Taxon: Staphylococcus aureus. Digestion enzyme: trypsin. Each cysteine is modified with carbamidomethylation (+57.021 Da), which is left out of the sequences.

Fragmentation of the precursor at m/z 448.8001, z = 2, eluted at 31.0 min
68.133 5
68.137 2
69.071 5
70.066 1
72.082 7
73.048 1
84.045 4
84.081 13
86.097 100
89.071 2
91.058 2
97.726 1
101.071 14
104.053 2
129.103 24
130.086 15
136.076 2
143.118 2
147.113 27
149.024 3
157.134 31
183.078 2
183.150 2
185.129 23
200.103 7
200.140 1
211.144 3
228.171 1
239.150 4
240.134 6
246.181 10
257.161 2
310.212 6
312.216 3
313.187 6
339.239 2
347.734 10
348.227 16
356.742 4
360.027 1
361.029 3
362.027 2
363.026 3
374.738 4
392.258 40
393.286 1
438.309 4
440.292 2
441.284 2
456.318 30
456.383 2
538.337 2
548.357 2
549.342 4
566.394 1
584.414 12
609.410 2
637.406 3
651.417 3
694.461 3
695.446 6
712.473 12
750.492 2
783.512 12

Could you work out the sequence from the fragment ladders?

The precursor sits at m/z 448.8001 with charge 2+, so the neutral mass is 895.586 Da.

y ions in order from the C-terminus, measured from water plus a proton (19.018):
y1 147.113: +128.095 = K
y2 246.181: +99.068 = V
y4 456.318: +210.137 = a gap consistent with L/I + P
y5 584.414: +128.096 = K
y6 712.473: +128.059 = Q
y7 783.512: +71.039 = A
From the end of the y ladder to the whole peptide (MH+): 113.08 = L/I

From a start of one proton (1.007), the b ions read from the N-terminal end:
b2 185.129: +184.122 = a gap consistent with A + L/I
b3 313.187: +128.058 = Q
b4 441.284: +128.097 = K
b5 538.337: +97.053 = P
b6 651.417: +113.080 = L/I
b7 750.492: +99.075 = V
Subtract the last b ion from the whole peptide (MH+, less water): 128.09 = K

We match the spectrum to IAQKPIVK, calculated mass 895.585 Da. The mass differences alone cannot distinguish L from I.

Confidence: almost certain, 99%
Labelled peaks:
70.066,imm P
72.082,imm V
84.045,imm Q-NH3
84.081,imm K-NH3
86.097,imm L/I
101.071,imm Q
129.103,y1-H2O
130.086,y1-NH3
147.113,y1
157.134,a2
183.150,PI-CO internal
185.129,b2
200.103,AQ internal
211.144,PI internal
228.171,y2-H2O
246.181,y2
257.161,QK internal
310.212,PIV internal
313.187,b3
339.239,KPI internal
348.227,y6-NH3²⁺
356.742,y6²⁺
392.258,y7²⁺
438.309,y4-H2O
440.292,precursor-NH3²⁺
441.284,b4
456.318,y4
538.337,b5
584.414,y5
651.417,b6
695.446,y6-NH3
712.473,y6
750.492,b7
783.512,y7